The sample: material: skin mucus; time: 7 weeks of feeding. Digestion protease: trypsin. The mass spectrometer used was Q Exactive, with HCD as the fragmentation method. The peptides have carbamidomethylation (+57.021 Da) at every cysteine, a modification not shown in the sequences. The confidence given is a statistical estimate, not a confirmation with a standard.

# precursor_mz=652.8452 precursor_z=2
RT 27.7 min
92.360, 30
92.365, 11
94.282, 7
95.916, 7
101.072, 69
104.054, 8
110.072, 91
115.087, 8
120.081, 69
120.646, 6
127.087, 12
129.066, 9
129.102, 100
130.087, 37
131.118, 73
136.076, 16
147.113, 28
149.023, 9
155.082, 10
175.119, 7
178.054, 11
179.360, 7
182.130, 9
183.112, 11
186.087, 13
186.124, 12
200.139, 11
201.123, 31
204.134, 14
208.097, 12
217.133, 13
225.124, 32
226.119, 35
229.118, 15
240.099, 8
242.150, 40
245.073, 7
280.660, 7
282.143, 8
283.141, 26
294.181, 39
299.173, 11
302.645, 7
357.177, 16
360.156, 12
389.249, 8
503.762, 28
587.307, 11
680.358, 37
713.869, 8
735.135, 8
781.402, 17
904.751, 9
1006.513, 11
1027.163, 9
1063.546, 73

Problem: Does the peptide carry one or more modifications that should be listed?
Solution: No modification to report.

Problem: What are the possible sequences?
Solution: LQGPQTSAEVFK
How sure: near certain, 99%

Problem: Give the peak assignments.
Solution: y1-18 = 129.102 | y10 = 1063.546 | imm Q = 101.072 | imm F = 120.081 | b2 = 242.150 | y2 = 294.181 | y6 = 680.358 | y1-17 = 130.087 | b2-17 = 225.124 | y9^2+ = 503.762 | y1 = 147.113 | internal QGP = 283.141 | y7 = 781.402 | y9 = 1006.513 | y11-18^2+ = 587.307 | b3 = 299.173 | b3-17 = 282.143

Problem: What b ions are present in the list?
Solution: b2 and b3.